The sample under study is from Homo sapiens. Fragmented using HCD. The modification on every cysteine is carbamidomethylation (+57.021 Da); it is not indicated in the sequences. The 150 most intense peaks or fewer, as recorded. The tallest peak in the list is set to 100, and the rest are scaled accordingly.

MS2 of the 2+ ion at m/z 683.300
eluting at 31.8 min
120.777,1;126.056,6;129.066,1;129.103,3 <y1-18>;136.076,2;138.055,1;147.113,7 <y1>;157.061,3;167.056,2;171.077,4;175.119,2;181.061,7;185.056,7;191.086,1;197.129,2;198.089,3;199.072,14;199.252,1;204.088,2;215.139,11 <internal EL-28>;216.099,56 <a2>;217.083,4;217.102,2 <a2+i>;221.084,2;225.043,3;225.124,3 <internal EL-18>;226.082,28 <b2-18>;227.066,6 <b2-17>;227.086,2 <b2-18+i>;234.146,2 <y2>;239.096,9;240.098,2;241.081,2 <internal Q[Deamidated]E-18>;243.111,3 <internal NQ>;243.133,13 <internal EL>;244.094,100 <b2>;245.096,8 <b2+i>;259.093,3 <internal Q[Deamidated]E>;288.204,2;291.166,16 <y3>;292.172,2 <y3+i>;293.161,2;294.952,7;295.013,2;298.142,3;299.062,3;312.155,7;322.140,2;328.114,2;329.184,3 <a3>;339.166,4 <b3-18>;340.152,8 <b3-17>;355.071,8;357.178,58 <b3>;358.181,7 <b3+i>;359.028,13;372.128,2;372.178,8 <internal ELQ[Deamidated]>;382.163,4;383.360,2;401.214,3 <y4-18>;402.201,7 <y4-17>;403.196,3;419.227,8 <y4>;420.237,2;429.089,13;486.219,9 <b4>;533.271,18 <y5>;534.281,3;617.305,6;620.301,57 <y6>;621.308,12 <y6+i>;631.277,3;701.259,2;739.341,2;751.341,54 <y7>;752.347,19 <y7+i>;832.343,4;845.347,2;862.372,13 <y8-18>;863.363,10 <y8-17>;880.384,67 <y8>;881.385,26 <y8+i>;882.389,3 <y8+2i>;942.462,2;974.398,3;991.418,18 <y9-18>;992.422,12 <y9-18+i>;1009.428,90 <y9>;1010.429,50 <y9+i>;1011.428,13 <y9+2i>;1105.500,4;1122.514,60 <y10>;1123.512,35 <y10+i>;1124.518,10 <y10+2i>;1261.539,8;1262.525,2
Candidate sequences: {"NELQ[Deamidated]EMSNQGSK": "confident"}
Modifications: deamidation on Q4 | Molecular formula: C53H88N16O24S | Theoretical neutral mass: 1364.5878 Da | Matched intensity: 83% | Source protein: Clusterin (CLU, P10909) | Order taken from the database: N1-E2